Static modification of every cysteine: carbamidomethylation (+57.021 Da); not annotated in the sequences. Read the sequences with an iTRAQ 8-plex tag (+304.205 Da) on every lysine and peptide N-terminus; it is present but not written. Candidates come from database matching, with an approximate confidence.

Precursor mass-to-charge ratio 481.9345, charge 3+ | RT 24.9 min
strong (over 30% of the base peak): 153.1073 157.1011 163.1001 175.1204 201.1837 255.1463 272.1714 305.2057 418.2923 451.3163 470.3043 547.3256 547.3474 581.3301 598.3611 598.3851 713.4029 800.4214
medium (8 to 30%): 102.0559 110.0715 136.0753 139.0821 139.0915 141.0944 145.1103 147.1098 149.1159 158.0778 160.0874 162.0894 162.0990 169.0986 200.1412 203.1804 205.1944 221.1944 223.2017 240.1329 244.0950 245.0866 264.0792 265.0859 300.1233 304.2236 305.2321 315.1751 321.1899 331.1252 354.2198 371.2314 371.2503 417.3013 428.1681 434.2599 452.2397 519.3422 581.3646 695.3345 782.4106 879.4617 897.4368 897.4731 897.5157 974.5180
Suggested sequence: LEPSDQVVPR (prob. 0.99)
Modified residues: only the fixed ones
Molecular formula: C56[13C]7H106N17[15N]O20
Mass error: -15.2 ppm
Bonds covered: 8 of 9
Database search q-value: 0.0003
Fragment matches: 175.12 y1, 272.17 y2, 470.30 y4, 598.36 y5, 713.40 y6, 800.42 y7, 897.47 y8, 418.29 b1, 547.35 b2, 974.52 b6, 255.15 y2-NH3, 354.22 y3-NH3, 581.33 y5-NH3, 782.41 y7-H2O, 879.46 y8-H2O, 519.34 a2, 331.13 internal SDQ, 102.06 imm(E)

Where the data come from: Material from Felis catus was analysed. Conditions of this sample: time: 7 days post-infection. Digestion: trypsin. The measurements were made on TripleTOF 5600.